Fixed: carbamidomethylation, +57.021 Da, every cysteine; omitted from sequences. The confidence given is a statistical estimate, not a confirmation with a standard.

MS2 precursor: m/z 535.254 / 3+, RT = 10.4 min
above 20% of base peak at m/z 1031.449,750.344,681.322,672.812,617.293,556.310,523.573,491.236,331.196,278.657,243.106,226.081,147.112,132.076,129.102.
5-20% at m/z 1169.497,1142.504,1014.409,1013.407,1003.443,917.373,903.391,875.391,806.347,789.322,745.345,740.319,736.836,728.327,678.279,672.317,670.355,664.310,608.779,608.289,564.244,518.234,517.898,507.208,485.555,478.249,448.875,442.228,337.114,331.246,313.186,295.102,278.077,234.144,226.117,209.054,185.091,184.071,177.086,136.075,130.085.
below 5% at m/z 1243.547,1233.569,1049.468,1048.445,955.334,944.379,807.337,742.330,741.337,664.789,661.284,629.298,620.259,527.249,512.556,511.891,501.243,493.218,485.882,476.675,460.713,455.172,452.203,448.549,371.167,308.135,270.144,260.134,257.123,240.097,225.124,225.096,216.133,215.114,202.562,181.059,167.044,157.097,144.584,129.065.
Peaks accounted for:
* 147.112 = y(1)
* 234.144 = y(2)
* 331.196 = y(3)
* 556.310 = y(5)
* 278.657 = y(5) 2+
* 670.355 = y(6)
* 478.249 = y(8) 2+
* 1233.569 = y(10)
* 617.293 = y(10) 2+
* 681.322 = y(11) 2+
* 745.345 = y(12) 2+
* 243.106 = b(2)
* 371.167 = b(3)
* 1048.445 = b(8)
* 129.102 = y(1)-H2O
* 130.085 = y(1)-NH3
* 216.133 = y(2)-H2O
* 313.186 = y(3)-H2O
* 157.097 = y(3)-H2O 2+
* 442.228 = y(4)-NH3
* 270.144 = y(5)-NH3 2+
* 527.249 = y(9)-NH3 2+
* 608.289 = y(10)-H2O 2+
* 608.779 = y(10)-NH3 2+
* 672.317 = y(11)-H2O 2+
* 672.812 = y(11)-NH3 2+
* 736.836 = y(12)-NH3 2+
* 225.096 = b(2)-H2O
* 226.081 = b(2)-NH3
* 917.373 = b(7)-NH3
* 564.244 = b(9)-H2O 2+
* 215.114 = a(2)
* 185.091 = int PS
* 226.117 = int PQ
* 257.123 = int QQ
* 136.075 = imm(Y)
Candidate: NQQYDRENPQPSK
Posterior probability: 99%
Explained intensity: 52% | Backbone bonds with an ion: 9 of 12 | Organism: Caenorhabditis elegans | Neutral mass: 1602.740 Da

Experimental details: Material from Caenorhabditis elegans was analysed. Conditions of this sample: material: embryos; treatment: heat stress (26 °C); extract: GFP-Trap immunoprecipitation. Protein cleavage by trypsin. The instrument in this experiment was Orbitrap Exploris 480; ions were fragmented by HCD.